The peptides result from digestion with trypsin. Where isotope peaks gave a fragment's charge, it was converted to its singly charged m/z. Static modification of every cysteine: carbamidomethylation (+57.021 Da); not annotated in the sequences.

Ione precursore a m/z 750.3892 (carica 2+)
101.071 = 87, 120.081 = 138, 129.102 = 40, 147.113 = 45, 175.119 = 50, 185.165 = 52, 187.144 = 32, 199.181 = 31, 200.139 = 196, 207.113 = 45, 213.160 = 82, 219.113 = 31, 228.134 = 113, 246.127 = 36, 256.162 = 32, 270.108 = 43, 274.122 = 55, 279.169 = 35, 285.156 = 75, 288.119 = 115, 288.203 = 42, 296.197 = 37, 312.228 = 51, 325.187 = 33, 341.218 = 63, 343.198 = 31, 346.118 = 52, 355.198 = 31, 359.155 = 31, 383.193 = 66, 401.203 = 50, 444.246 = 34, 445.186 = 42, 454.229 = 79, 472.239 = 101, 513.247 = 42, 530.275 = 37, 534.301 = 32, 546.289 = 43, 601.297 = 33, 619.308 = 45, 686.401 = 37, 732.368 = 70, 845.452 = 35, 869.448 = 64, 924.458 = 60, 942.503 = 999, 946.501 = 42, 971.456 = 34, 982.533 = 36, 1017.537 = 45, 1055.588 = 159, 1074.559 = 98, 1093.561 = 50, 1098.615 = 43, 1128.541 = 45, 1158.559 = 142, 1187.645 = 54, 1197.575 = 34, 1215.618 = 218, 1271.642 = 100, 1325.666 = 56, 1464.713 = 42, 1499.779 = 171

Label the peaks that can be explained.
175.119 = y1 +R; 288.203 = y2 +L; 546.289 = y4 +EE; 732.368 = y5 +W; 845.452 = y6 +L; 942.503 = y7 +P; 1055.588 = y8 +L; 1215.618 = y9 +C; 285.156 = b3 +VGQ; 445.186 = b4 +C; 1325.666 = b11; 129.102 = a2; 346.118 = internal GQC; 101.071 = imm. Q

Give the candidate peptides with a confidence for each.
VGQCLPLWEELR, high

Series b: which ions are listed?
b3, b4 and b11.

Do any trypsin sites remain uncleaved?
None were missed.

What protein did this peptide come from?
Uncharacterized protein LOC104238947 (LOC104238947, A0A1U7XI80, Nicotiana sylvestris), residues 572 to 583 (not unique: other genes encoding it, 1).

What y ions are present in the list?
y1, y2, y4, y5, y6, y7, y8 and y9.